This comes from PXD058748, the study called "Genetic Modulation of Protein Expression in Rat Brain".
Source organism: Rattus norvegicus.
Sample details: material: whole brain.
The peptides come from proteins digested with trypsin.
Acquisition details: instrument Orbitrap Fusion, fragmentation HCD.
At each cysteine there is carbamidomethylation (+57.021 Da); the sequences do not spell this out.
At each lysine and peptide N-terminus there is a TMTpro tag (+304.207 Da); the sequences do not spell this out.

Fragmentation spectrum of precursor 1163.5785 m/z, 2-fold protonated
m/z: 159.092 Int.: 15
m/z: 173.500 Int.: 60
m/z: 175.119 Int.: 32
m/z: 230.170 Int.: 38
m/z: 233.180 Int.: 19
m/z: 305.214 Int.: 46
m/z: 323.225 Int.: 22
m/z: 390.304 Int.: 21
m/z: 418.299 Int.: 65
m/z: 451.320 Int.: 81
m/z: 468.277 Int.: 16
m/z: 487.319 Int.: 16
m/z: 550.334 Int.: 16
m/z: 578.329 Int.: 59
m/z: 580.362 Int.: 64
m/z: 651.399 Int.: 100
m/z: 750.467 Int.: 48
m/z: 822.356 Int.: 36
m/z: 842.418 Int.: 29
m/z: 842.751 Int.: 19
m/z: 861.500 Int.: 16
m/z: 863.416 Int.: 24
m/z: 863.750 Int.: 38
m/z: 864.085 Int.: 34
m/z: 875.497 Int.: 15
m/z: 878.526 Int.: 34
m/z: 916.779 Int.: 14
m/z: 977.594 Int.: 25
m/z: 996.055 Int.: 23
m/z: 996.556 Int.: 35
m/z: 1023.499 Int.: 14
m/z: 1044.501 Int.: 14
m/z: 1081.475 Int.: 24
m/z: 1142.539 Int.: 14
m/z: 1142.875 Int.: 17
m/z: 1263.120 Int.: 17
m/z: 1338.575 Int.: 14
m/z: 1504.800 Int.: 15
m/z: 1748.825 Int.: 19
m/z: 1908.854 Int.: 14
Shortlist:
  LCPSLLQESATPCAFGDR (0.90)
Monoisotopic mass: 2325.1418 Da; Precursor error: +0.3 ppm; Matched intensity: 31%; Protein match: tRNA-dihydrouridine(47) synthase [NAD(P)(+)]-like (Dus3l, Q3KRC5); Protein positions: 115-132; Species: Rattus norvegicus; Observed mass: 2325.142 Da
Peak assignments:
m/z 175.12: y1
m/z 822.36: y7
m/z 1081.48: y10
m/z 1338.58: y12
m/z 1748.83: y16
m/z 1908.85: y17
m/z 418.30: b1
m/z 578.33: b2
m/z 875.50: b5
m/z 1504.80: b11
m/z 390.30: a1
m/z 550.33: a2
m/z 305.21: intact tag